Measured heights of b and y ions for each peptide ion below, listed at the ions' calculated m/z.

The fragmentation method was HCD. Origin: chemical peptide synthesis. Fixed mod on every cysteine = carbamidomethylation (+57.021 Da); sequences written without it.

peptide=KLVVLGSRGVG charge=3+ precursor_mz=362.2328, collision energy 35
242.186	6	b2
341.255	26	b3
388.230	3	y4
440.323	50	b4
455.795	1	b9 2+
475.262	13	y5
532.284	100	y6
645.368	12	y7

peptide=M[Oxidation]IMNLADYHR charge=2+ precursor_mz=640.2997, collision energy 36
175.119	56	y1
261.127	42	b2
312.178	13	y2
392.167	28	b3
444.720	6	y7 2+
475.241	72	y3
506.210	5	b4
590.268	24	y4
661.305	52	y5
774.389	31	y6
888.432	76	y7
1019.473	100	y8
1132.557	8	y9

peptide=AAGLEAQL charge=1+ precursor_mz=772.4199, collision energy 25
200.103	19	b3
260.160	25	y2
313.187	22	b4
331.198	18	y3
442.230	91	b5
460.240	19	y4
513.267	100	b6
630.346	12	y6
641.325	96	b7